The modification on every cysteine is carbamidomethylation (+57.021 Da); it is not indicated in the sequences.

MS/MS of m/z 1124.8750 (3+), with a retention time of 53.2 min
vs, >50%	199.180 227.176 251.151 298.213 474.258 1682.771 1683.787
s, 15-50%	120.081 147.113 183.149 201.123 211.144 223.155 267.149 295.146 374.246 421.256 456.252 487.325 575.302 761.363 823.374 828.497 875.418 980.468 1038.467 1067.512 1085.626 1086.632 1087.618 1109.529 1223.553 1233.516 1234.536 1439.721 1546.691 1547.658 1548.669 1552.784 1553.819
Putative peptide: no confident match

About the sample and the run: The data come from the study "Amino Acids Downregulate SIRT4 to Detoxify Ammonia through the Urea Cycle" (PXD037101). The sample derives from Mus musculus. Recorded for this sample: material: liver; extract: carbamyl-lysine peptide immunoenrichment. Protein cleavage by trypsin. Acquired on Orbitrap Fusion Lumos with HCD.